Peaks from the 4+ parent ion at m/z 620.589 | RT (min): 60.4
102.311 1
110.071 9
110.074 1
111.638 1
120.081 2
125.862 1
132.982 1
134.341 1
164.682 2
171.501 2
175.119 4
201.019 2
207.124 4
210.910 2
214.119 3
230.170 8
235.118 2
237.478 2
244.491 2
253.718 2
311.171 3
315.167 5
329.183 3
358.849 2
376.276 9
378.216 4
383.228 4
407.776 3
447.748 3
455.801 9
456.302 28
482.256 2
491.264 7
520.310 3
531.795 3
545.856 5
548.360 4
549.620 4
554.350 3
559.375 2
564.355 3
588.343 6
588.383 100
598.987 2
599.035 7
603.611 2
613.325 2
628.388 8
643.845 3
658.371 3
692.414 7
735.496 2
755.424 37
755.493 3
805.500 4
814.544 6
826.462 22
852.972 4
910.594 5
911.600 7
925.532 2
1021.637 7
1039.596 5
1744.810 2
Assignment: [TMT6plex]-ALVDHESVISC[Carbamidomethyl]PHLGASTK[TMT6plex] - high, 99%
Modifications: a TMT 6/10/11-plex tag on the N-terminus, carbamidomethylation on C11 and a TMT 6/10/11-plex tag on K19
Elemental formula: C102[13C]8H181N27[15N]2O33S
Monoisotopic mass: 2478.3306 Da
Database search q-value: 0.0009
Organism: Felis catus
Observed mass: 2478.327 Da
Residues whose order the peaks leave open: A1-D4, V8-I9, S10-C11, P12-H13, G15-A16, S17-T18
Peak assignments: [(376.276, "y1+"), (564.355, "y3+"), (692.414, "y5+"), (805.500, "y6+"), (520.310, "y8++"), (643.845, "y10++"), (628.388, "b4+"), (383.228, "b5++"), (447.748, "b6++"), (491.264, "b7++"), (925.532, "y7-NH3+"), (482.256, "b7-H2O++"), (531.795, "b8-H2O++"), (110.071, "Imm-H"), (230.170, "cleaved tag")]

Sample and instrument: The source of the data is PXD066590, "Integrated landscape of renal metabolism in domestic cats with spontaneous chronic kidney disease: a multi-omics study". In terms of species, the sample is from Felis catus. For digestion, trypsin was used. The experiment used Orbitrap Fusion Lumos as its mass spectrometer.